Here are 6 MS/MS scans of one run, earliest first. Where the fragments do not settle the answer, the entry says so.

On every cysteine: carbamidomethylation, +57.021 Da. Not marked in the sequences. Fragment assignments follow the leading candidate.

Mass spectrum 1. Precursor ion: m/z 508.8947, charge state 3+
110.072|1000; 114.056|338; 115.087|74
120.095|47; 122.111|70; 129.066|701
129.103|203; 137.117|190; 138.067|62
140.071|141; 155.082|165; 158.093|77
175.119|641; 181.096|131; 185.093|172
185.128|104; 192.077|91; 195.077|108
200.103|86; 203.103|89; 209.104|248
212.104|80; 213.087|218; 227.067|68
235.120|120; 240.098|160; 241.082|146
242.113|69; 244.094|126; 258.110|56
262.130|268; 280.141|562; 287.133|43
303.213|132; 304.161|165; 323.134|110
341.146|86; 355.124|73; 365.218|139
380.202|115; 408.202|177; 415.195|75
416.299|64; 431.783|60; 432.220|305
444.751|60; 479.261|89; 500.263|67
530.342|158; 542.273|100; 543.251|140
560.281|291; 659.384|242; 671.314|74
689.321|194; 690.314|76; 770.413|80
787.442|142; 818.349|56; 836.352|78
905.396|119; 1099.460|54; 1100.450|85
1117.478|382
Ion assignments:
* 110.072 = imm. H
* 129.066 = b2
* 158.093 = y1-NH3
* 175.119 = y1
* 185.093 = int(PD-CO)
* 200.103 = b3
* 209.104 = int(AH)
* 213.087 = int(PD)
* 235.120 = int(HP)
* 240.098 = int(EQ-H2O)
* 258.110 = int(EQ)
* 280.141 = int(AAH)
* 287.133 = y2-NH3
* 304.161 = y2
* 380.202 = a5
* 408.202 = b5
* 415.195 = y3-NH3
* 432.220 = y3
* 543.251 = y4-NH3
* 560.281 = y4
* 671.314 = y5-H2O
* 689.321 = y5
* 836.352 = b9
* 905.396 = y7
* 1099.460 = y9-H2O
* 1100.450 = y9-NH3
* 1117.478 = y9
Proposed peptide: GAAAHPDSEEQQQ(+0.98)R (confidence 98%)
Mods: deamidation on Q13; Matched intensity: 60%; Cleavages seen: 9 of 13; From protein: Talin-1 (TLN1, Q9Y490); Residues: 876-889; Neutral mass: 1523.662 Da; Stretches of unproven order: G1-A2, A4-H5, P6-D7, S8-E9

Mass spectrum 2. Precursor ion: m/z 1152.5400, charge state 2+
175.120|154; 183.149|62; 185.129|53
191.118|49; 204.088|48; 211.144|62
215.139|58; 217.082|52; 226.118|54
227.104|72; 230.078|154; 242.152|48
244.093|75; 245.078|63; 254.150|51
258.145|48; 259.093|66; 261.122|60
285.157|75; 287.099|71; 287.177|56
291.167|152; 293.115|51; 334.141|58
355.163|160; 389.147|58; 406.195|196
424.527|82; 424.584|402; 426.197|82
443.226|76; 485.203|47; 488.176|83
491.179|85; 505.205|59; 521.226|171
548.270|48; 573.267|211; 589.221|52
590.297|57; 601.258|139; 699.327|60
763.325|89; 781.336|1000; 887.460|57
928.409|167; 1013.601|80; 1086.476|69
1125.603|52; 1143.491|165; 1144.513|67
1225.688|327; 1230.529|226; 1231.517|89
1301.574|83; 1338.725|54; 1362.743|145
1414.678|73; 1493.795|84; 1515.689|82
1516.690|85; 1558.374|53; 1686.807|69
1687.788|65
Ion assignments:
* 185.129 = int(LA)
* 191.118 = a2
* 215.139 = int(LT)
* 291.167 = y3
* 334.141 = b3
* 406.195 = y4
* 488.176 = b5-H2O
* 491.179 = int(PYDD)
* 521.226 = y5
* 601.258 = b6-H2O
* 699.327 = y14-NH3++
* 763.325 = y7-H2O
* 781.336 = y7
* 928.409 = y8
* 1086.476 = y10
* 1143.491 = y11
* 1230.529 = y12
* 1301.574 = y13
* 1515.689 = y15
* 1516.690 = y15 isotope
Proposed peptide: FADN(+0.98)GIGLTLASGGTFPYDDGSK (confidence 50%); else FADNGIGLTLASGGTFPYDDGSK via the M+1 peak (confidence 50%)
From protein: Cell migration-inducing and hyaluronan-binding protein (CEMIP, Q8WUJ3); Residues: 808-830; Neutral mass: 2303.065 Da

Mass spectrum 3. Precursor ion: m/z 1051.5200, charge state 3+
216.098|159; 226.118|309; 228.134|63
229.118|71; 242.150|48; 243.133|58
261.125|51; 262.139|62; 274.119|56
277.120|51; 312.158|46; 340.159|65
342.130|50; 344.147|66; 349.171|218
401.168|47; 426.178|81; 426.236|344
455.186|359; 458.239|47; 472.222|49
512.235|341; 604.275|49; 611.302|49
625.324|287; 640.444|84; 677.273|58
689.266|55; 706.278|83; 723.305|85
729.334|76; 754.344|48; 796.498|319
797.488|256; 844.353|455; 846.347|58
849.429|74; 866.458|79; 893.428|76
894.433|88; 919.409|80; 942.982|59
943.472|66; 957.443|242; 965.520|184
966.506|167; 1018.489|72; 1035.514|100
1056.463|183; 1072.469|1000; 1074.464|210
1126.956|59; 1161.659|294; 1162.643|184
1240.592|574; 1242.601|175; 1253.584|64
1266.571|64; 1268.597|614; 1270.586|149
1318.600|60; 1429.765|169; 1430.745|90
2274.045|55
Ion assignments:
* 226.118 = int(PQ)
* 228.134 = int(VQ)
* 229.118 = int(DI)
* 242.150 = int(QI)
* 262.139 = y2
* 312.158 = int(DPV)
* 340.159 = int(PQN)
* 344.147 = int(DID)
* 349.171 = y3
* 455.186 = b4-NH3
* 472.222 = b4
* 512.235 = y4
* 625.324 = y5
* 729.334 = b6
* 844.353 = b7
* 849.429 = y7-NH3
* 866.458 = y7
* 957.443 = b8
* 965.520 = y8
* 1072.469 = b9
* 1161.659 = y10
* 1240.592 = a11
* 1268.597 = b11
* 1429.765 = y13
Proposed peptide: DRAEWADIDPVPQNDGPNPVVQIIYSDK via the M+1 peak (confidence 70%); else DRAEWADIDPVPQN(+0.98)DGPNPVVQIIYSDK (confidence 5%); else DRAEWADIDPVPQNDGPN(+0.98)PVVQIIYSDK (confidence 5%)
From protein: Protein farnesyltransferase/geranylgeranyltransferase type-1 subunit alpha (FNTA, P49354); Residues: 68-95; Neutral mass: 3151.538 Da (M+1 peak)

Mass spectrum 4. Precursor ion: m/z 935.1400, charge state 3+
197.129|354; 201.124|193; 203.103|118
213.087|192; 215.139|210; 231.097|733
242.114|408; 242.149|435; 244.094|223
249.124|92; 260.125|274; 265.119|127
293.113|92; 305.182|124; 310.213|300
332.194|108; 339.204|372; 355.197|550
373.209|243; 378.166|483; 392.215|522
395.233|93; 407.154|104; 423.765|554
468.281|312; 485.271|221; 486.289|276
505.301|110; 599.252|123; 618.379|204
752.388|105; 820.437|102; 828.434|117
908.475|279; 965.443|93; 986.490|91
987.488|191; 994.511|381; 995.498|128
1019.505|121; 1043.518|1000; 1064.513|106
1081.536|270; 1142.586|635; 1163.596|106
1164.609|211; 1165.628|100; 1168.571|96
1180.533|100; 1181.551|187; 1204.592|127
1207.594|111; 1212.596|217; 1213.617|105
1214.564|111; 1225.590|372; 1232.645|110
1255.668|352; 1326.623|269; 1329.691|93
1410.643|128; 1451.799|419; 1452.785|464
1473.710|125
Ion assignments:
* 242.114 = b3-H2O
* 260.125 = b3
* 305.182 = y3
* 339.204 = int(QPL)
* 355.197 = b4-H2O
* 373.209 = b4
* 392.215 = y4
* 407.154 = int(YDQ)
* 468.281 = b5-H2O
* 486.289 = b5
* 505.301 = y5
* 618.379 = y6
* 820.437 = y8
* 994.511 = y10
* 1064.513 = y11-NH3
* 1081.536 = y11
* 1168.571 = y12
* 1207.594 = y13-H2O
* 1213.617 = b11-NH3
* 1225.590 = y13
* 1326.623 = y14
* 1329.691 = b12
* 1473.710 = y15
Proposed peptide: SATLLYDQPLQVFTGSSSSSDLISGTK via the M+1 peak (confidence 90%)
Mods: none; Matched intensity: 36%; Cleavages seen: 14 of 26; From protein: Erbin (ERBIN, Q96RT1); Residues: 915-941; Neutral mass: 2802.398 Da (M+1 peak); Stretches of unproven order: S1-T3, Y6-V12, S20-D21, G25-K27

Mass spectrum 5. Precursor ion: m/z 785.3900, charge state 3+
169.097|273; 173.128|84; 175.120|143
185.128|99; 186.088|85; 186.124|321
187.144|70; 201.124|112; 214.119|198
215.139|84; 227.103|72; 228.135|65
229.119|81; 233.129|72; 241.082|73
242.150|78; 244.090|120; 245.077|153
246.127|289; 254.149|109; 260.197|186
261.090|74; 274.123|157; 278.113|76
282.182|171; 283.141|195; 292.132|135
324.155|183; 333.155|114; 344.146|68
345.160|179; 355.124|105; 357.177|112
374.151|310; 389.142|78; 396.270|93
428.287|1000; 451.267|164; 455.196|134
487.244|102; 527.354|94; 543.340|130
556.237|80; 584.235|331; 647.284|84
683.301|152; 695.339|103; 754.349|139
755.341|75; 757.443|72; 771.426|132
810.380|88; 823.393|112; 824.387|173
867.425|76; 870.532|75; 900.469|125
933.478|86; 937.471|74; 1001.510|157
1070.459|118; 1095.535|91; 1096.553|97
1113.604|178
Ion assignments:
* 186.124 = a2
* 214.119 = b2
* 260.197 = y2
* 282.182 = int(PAL)
* 324.155 = int(PPE)
* 344.146 = int(DQ(+0.98)V)
* 374.151 = b3
* 428.287 = y4
* 455.196 = int(PPEM)
* 527.354 = y5
* 584.235 = int(PPEME)
* 771.426 = y7
* 810.380 = b7
* 900.469 = y8
* 1001.510 = y9
* 1070.459 = b9
Proposed peptide: NVCLPPEMEVALTEDQ(+0.98)VPALK (confidence 99%)
Mods: deamidation on Q16; Matched intensity: 40%; Cleavages seen: 10 of 20; From protein: Microtubule-associated protein 4 (MAP4, P27816); Residues: 533-553; Neutral mass: 2353.148 Da; Stretches of unproven order: N1-V2, L4-E7, M8-E9, V10-L12, D15-Q16, P18-A19, L20-K21

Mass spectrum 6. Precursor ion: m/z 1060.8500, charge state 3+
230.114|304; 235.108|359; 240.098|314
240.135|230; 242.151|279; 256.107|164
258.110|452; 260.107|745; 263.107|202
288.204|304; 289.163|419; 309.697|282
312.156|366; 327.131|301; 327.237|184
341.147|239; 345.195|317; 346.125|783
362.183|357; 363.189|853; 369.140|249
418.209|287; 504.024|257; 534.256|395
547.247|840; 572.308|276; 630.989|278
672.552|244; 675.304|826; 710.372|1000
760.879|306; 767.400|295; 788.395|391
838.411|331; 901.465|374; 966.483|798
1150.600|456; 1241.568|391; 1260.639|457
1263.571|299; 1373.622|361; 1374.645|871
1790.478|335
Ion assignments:
* 289.163 = y2
* 418.209 = y3
* 547.247 = y4
* 675.304 = y5
* 710.372 = b13-H2O++
* 788.395 = y6
* 901.465 = y7
* 1374.645 = y11
Proposed peptide: (+43.01)-SSKLTKDFSALESQLQDTQELLQEENR (confidence 70%); else SEEMQTVQQEQLLQETQALQQSFLSEK (confidence 20%)
Neutral mass: 3179.528 Da

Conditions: Source organism: Homo sapiens. Recorded for this sample: material: eutopic endometrial stromal cells; clinical group: control (no endometriosis); method: SILAC spike-in standard, Q Exactive LC-MS/MS. Enzyme used for proteolysis: trypsin. Acquired with HCD fragmentation.